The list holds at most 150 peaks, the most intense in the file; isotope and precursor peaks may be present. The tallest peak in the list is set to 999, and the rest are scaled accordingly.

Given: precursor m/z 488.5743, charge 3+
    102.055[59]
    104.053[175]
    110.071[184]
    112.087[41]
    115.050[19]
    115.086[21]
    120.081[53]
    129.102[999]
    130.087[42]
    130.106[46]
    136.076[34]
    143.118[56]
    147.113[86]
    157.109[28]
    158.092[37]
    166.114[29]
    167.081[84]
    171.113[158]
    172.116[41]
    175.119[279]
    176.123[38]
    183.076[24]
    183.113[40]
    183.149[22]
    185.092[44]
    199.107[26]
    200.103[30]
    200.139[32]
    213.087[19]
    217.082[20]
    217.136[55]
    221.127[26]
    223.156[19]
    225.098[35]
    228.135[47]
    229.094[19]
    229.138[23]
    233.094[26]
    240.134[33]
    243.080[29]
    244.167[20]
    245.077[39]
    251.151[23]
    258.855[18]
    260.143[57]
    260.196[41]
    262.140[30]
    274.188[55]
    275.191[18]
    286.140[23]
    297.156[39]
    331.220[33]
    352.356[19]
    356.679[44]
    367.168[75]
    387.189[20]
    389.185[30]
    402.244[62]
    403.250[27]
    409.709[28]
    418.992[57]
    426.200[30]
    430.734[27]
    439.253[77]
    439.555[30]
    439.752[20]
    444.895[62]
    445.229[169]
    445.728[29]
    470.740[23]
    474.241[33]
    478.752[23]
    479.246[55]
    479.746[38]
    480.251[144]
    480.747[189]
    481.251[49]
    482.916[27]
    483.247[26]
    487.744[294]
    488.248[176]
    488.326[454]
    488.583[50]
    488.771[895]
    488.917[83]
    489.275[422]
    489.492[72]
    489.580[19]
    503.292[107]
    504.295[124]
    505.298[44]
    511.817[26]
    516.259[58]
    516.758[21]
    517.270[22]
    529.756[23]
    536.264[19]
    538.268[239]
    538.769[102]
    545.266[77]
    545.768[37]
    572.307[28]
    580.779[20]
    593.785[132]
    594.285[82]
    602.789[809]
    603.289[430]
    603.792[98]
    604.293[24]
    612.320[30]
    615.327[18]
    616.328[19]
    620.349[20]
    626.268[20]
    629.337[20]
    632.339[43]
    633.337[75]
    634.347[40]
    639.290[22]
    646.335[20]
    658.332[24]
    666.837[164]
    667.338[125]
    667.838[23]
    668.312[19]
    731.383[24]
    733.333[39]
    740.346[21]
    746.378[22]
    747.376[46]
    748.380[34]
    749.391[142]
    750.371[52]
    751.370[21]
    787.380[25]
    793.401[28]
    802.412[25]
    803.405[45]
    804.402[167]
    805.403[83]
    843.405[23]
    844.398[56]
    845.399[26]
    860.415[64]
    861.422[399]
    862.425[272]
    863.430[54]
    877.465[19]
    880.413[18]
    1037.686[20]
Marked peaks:
| m/z | ion |
|---|---|
| 102.055 | imm(E) |
| 104.053 | imm(M) |
| 112.087 | imm(R-NH3) |
| 157.109 | y1-H2O+ |
| 158.092 | y1-NH3+ |
| 166.114 | y2++ |
| 175.119 | y1+ |
| 176.123 | y1+ 13C |
| 260.143 | b2+ |
| 331.220 | y2+ |
| 389.185 | b3+ |
| 444.895 | y11+++ |
| 529.756 | y9-NH3++ |
| 538.268 | y9++ |
| 538.769 | y9++ 13C |
| 545.266 | y4-H2O+ |
| 593.785 | y10-H2O++ |
| 594.285 | y10-H2O++ 13C |
| 602.789 | y10++ |
| 603.289 | y10++ 13C |
| 603.792 | y10++ 13C2 |
| 604.293 | y10++ 13C3 |
| 666.837 | y11++ |
| 667.338 | y11++ 13C |
| 667.838 | y11++ 13C2 |
Leading candidate: MKETPLSNCERR (90%)
PTMs: none; Formula: C58H102N20O20S2; Monoisotopic mass: 1462.7021 Da; Mass error: -0.7 ppm; Matched intensity: 26%; Backbone bonds with an ion: 5 of 11; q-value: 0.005; Taxon: Homo sapiens; Precursor neutral mass: 1462.701 Da; Order taken from the database: T4-E10

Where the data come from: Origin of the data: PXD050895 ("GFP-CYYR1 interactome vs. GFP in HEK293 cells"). organism=Homo sapiens. Experimental condition: strain: HEK293; material: cell lysate; extract: GFP-Trap affinity pull-down. Cleaved with trypsin. How were the spectra acquired? On Q Exactive HF-X, using HCD.